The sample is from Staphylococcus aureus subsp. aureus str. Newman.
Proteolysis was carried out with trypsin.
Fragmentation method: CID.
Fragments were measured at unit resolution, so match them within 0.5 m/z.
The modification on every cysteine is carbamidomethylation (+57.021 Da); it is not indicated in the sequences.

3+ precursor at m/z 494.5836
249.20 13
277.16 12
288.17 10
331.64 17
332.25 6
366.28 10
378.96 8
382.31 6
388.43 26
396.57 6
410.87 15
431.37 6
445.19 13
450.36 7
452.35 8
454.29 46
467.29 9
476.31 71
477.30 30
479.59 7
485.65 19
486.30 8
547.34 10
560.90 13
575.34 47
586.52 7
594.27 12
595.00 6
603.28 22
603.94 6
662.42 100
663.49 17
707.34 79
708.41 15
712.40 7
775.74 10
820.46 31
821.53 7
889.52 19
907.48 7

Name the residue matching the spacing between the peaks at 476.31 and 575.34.
The peaks are 99.03 apart, matching valine (V) with residue mass 99.07.

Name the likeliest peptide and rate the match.
1) YLGDEEISVSELK - almost certain

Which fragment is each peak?
a(2) (249.20), b(2) (277.16), y(5)²⁺ (288.17), y(6)²⁺ (331.64), y(7)²⁺ (388.43), b(7)²⁺ (410.87), b(4)-H2O (431.37), b(8)-H2O²⁺ (445.19), b(8)²⁺ (454.29), y(4) (476.31), y(4) isotope (477.30), b(10)²⁺ (547.34), y(5) (575.34), y(6) (662.42), y(6) isotope (663.49), b(6) (707.34), b(6) isotope (708.41), b(7) (820.46), b(7) isotope (821.53), b(8) (907.48)